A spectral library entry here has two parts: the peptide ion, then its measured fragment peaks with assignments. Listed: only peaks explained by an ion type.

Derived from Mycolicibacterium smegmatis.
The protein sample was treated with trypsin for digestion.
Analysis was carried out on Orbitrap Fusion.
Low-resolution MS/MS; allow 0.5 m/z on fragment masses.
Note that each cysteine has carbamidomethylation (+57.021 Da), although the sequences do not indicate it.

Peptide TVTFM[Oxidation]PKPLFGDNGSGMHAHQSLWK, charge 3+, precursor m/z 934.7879
129.12 67 y1-H2O
147.14 32 y1
159.06 46 imm. W
173.10 100 a2
201.16 47 b2
284.12 25 b3-H2O
302.16 49 b3
333.19 49 y2
431.22 41 b4-H2O
446.36 18 y3
504.02 53 y8++
533.22 22 y4
578.27 27 b5-H2O
643.39 23 y5-H2O
813.34 36 y15++
991.67 100 y18++
1006.69 35 y8
1007.56 21 y8 isotope
1071.98 21 b20++
1104.16 65 y20++
Probability: 99%

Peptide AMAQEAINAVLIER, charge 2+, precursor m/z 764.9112
157.15 22 y1-H2O
175.16 100 y1 or a2
185.12 27 b2-H2O
203.09 43 b2
400.30 16 y3-NH3
402.22 21 b4
417.32 22 y3
530.36 41 y4
531.30 20 b5
629.47 27 y5
700.37 27 y6
814.50 84 y7
815.58 31 y7 isotope
927.56 57 y8
928.58 26 y8 isotope
998.65 92 y9
1127.72 92 y10
1128.72 31 y10 isotope
1255.71 16 y11
1326.92 23 y12
Probability: 99%

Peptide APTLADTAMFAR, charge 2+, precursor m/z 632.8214
141.10 37 a2
169.18 35 b2
175.08 32 y1
229.16 17 y2-NH3
252.07 19 b3-H2O
270.20 36 b3
355.19 14 a4
383.18 15 b4
595.47 12 y5
624.14 9 precursor-H2O++
696.36 61 y6
811.40 55 y7
812.25 12 y7 isotope
882.54 100 y8
883.44 28 y8 isotope
995.52 64 y9
996.65 16 y9 isotope
1096.57 59 y10
1097.68 14 y10 isotope
Probability: 99%

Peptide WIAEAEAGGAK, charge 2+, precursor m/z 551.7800
129.05 17 y1-H2O
147.29 5 y1
200.09 11 y2-H2O
272.22 100 a2
275.14 12 y3
283.18 12 b2-NH3
300.25 8 b2
332.26 18 y4
371.39 6 b3
403.20 19 y5
532.23 7 y6
586.31 5 y7-NH3
603.44 14 y7
604.30 7 y7 isotope
732.39 14 y8
803.46 74 y9
804.38 28 y9 isotope
828.47 5 b8
916.51 25 y10
Probability: 99%

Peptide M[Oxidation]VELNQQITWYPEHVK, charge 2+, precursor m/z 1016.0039
129.12 35 y1-H2O
136.09 15 imm. Y
158.99 25 imm. W
219.13 57 a2
247.05 29 b2
376.25 68 b3
383.22 22 y3
489.23 18 b4
609.34 100 y5
610.31 29 y5 isotope
772.48 38 y6
773.39 16 y6 isotope
958.56 18 y7
1059.54 41 y8
1060.72 15 y8 isotope
1172.60 21 y9
1173.61 15 y9 isotope
1300.56 17 y10
Probability: 99%

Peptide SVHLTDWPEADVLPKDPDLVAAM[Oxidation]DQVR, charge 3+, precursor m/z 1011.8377
159.11 34 imm. W
187.15 12 b2
306.18 36 b3-H2O
324.20 100 b3
402.26 21 y3
437.22 29 b4
653.33 39 b6
654.40 13 b6 isotope
700.37 10 y19+++
737.38 10 y13++
785.97 17 y14++
806.40 17 y7
839.38 11 b7
905.49 17 y8
1065.48 11 b9
1230.59 32 y11
1231.66 18 y11 isotope
1251.57 12 b11
Probability: 99%